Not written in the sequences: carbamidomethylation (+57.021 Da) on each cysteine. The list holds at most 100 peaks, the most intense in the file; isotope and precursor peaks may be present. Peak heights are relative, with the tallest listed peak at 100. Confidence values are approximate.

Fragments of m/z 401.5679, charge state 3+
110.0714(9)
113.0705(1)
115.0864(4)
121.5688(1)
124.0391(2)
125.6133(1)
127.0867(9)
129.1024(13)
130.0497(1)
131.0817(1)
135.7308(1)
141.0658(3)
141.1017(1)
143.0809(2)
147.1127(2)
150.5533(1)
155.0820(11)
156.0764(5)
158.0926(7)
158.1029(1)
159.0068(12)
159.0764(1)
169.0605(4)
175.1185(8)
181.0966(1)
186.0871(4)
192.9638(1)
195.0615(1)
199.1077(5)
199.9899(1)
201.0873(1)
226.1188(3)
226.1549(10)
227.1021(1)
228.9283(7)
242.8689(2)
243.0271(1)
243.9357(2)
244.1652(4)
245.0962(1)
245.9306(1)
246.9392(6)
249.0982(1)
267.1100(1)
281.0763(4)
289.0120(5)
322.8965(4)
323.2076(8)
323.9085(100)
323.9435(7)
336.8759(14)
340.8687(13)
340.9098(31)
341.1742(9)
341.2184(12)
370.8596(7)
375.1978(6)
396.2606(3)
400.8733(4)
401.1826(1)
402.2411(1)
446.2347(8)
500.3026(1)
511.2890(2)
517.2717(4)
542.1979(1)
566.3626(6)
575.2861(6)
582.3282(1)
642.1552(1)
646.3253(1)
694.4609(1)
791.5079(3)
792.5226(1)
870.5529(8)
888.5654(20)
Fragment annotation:
mz,ion
147.1127,y1 +K
244.1652,y2 +P
341.2184,y3 +P
566.3626,y5 +PK
694.4609,y6 +K
791.5079,y7 +P
396.2606,y7^2+
888.5654,y8 +P
186.0871,b2 +NA
129.1024,y1-H2O
226.1549,y2-H2O
323.2076,y3-H2O
500.3026,y9-H2O^2+
169.0605,b2-NH3
158.0926,a2
Proposed sequence: NAEPPKPKPPK
Match confidence: firm
Competing matches: none close
PTMs: none | Precursor mass error: -0.0 ppm | Observed mass: 1201.682 Da

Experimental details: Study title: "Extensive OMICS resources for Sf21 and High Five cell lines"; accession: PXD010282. Species listed for the study: Spodoptera frugiperda and Trichoplusia ni. Sample conditions: strain: Sf21; material: cells; extract: tryptic peptides, high pH reversed-phase prefractionated; method: MaxQuant Andromeda peak list, HCD FTMS. Proteolysis: trypsin. The software merged each recognised isotope cluster into one peak at charge 1.